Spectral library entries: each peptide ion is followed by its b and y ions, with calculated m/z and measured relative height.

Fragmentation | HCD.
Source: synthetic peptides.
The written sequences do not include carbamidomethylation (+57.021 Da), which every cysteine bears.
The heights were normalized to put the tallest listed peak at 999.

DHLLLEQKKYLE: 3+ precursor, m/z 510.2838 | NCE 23
148.060 250 y1
253.093 500 b2
404.732 250 y6 2+
582.337 250 y9 2+
638.879 999 y10 2+
691.396 500 b11 2+

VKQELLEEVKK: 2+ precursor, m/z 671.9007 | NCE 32
147.113 361 y1
228.171 595 b2
275.208 298 y2
356.229 276 b3
374.276 149 y3
485.272 149 b4
503.319 128 y4
558.319 64 y9 2+
598.356 64 b5
622.366 638 y10 2+
632.361 234 y5
745.445 298 y6
840.483 42 b7
858.529 340 y7
969.525 276 b8
987.572 638 y8
1068.594 85 b9
1115.631 999 y9

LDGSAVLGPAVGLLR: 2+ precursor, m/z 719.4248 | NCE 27
175.119 30 y1
229.118 30 b2
286.140 30 b3
288.203 10 y2
373.172 30 b4
444.209 90 b5
458.309 80 y4
543.277 220 b6
557.377 10 y5
656.361 90 b7
713.383 40 b8
725.467 350 y7
782.488 999 y8
895.572 769 y9
980.541 10 b11
994.641 230 y10
1065.678 90 y11
1152.710 20 y12
1209.731 30 y13
1324.758 10 y14

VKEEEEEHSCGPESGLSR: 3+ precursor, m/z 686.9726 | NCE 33
175.119 80 y1
228.171 170 b2
262.151 60 y2
357.213 70 b3
373.196 70 y7 2+
432.257 100 y4
505.725 40 b8 2+
519.289 200 y5
549.241 20 b9 2+
593.767 220 y11 2+
657.767 20 b11 2+
658.288 90 y12 2+
722.810 100 y13 2+
745.384 210 y7
787.331 120 y14 2+
802.405 410 y8
842.841 170 b15 2+
851.852 270 y15 2+
873.384 40 b7
916.374 999 y16 2+
962.436 330 y9
980.421 90 y17 2+
1010.443 20 b8
1049.468 470 y10
1186.527 120 y11
1315.570 40 y12

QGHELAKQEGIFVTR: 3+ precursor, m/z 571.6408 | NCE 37
175.119 450 y1
261.655 30 y4 2+
276.167 150 y2
323.146 50 b3
375.235 250 y3
382.706 30 b7 2+
452.189 40 b4
522.303 879 y4
539.306 50 y9 2+
565.273 60 b5
574.825 40 y10 2+
596.309 280 b11 2+
635.388 160 y5
636.310 200 b6
692.409 999 y6
821.452 699 y7
949.510 300 y8
1077.605 50 y9
1148.642 40 y10

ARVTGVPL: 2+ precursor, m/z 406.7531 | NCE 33
228.146 30 b2
229.155 999 y2
485.283 340 b5
486.292 50 y5
584.352 599 b6
585.361 140 y6

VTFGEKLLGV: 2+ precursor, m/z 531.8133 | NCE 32
118.086 230 y1
175.108 579 y2
201.123 819 b2
288.192 60 y3
401.276 30 y4
405.213 20 b4
431.755 150 y8 2+
473.274 30 b9 2+
482.279 30 y9 2+
529.371 200 y5
534.256 50 b5
658.413 130 y6
662.351 50 b6
715.435 939 y7
775.435 280 b7
862.503 999 y8
888.519 150 b8
945.540 110 b9
963.551 290 y9

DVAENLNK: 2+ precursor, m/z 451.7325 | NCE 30
147.113 40 y1
215.103 300 b2
261.156 180 y2
286.140 30 b3
374.240 60 y3
488.283 150 y4
617.325 170 y5
688.362 999 y6

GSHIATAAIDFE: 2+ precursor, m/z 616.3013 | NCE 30
148.060 370 y1
282.120 240 b3
295.129 779 y2
319.666 20 b7 2+
355.185 80 b8 2+
395.204 250 b4
410.156 80 y3
411.727 50 b9 2+
466.241 230 b5
469.241 80 b10 2+
523.240 30 y4
567.289 170 b6
638.326 340 b7
709.363 999 b8
822.447 260 b9
937.474 619 b10
1084.542 40 b11